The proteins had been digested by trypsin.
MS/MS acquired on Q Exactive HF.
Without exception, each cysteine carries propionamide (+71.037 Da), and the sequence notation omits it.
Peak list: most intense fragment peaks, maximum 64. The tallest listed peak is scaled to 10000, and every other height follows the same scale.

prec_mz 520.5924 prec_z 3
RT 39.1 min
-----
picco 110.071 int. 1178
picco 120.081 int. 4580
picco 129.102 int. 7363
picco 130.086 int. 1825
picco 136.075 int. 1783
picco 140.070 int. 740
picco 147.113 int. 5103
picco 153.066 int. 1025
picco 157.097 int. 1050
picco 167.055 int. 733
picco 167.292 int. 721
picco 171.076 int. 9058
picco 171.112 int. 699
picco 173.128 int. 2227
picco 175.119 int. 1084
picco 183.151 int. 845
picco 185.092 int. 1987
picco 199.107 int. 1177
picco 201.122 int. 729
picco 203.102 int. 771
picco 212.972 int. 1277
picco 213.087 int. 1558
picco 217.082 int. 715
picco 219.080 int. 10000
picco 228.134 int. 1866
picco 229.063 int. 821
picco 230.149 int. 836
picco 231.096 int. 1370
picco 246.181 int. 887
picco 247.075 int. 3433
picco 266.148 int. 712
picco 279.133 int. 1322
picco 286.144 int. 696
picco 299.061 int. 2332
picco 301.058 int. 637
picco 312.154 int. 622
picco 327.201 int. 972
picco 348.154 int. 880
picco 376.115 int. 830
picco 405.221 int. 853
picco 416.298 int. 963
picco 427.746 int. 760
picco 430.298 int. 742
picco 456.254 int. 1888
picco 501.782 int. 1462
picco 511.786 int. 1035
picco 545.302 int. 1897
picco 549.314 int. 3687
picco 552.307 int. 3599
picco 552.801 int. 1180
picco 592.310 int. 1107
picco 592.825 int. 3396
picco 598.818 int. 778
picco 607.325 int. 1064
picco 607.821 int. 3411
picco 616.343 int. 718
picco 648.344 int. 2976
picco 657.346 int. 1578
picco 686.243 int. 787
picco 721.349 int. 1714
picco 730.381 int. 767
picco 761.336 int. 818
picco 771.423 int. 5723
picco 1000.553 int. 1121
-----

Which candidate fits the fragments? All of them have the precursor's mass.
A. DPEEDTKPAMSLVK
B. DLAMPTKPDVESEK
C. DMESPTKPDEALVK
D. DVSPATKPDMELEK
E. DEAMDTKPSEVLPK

Option C. Per candidate, the matched b and y ions number 4 for A, 1 for B, 10 for C, 1 for D and 1 for E.

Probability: 0.99
Peak labels: 219.080 = a2+; 129.102 = y1-H2O+; 771.423 = y7+; 147.113 = y1+; 549.314 = y10++; 247.075 = b2+; 592.825 = y11++; 648.344 = y12-H2O++; 130.086 = y1-NH3+; 657.346 = y12++; 1000.553 = y9+; 327.201 = int. PTK; 246.181 = y2+; 376.115 = b3+; 229.063 = b2-H2O+; 430.298 = y4+